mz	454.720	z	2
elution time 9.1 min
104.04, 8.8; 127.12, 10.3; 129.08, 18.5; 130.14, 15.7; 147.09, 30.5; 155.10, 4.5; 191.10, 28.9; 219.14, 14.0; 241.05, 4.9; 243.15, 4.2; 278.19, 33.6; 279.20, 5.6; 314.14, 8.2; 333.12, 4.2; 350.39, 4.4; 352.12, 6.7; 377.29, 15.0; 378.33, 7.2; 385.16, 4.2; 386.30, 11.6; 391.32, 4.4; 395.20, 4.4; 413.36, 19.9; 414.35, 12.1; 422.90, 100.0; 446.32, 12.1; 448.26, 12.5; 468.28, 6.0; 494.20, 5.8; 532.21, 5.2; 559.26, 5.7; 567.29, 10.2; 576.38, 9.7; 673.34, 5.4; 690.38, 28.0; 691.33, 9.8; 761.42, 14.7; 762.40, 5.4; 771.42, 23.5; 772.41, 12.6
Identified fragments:
y1 +K	147.09
y2 +M	278.19
y3 +V	377.29
y4 +A	448.26
y5 +Q	576.38
y6 +N	690.38
y7 +A	761.42
b2 +M(+15.99)A	219.14
b3 +N	333.12
b5 +QA	532.21
y1-H2O	129.08
y5-NH3	559.26
y6-NH3	673.34
a2	191.10
imm(M)	104.04
y6 isotope	691.33
Possible identities:
  M(+15.99)ANQAVMK (very high, 99%)
Chemical formula: C36H65N11O12S2 | Theoretical neutral mass: 907.4256 Da | Intensity explained: 45% | Bond coverage: 7 of 7 | From protein: Large ribosomal subunit protein bL20 (rplT, B8I169) | Protein positions: 34-41 | Organism: Ruminiclostridium cellulolyticum | Measured neutral mass: 907.425 Da

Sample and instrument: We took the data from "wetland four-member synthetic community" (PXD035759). Sample details: organism: Ruminiclostridium cellulolyticum + Desulfovibrio vulgaris + Methanospirillum hungatei + Methanosaeta concilii; strain: H10 + Hildenborough + JF-1 + GP6; material: cells (quad-culture cell pellet); medium: modified VM medium with 10 g/L cellulose. Enzymatic digestion was performed using trypsin. Acquisition details: instrument LTQ Orbitrap Elite, fragmentation HCD. Low-resolution MS/MS; allow 0.5 m/z on fragment masses.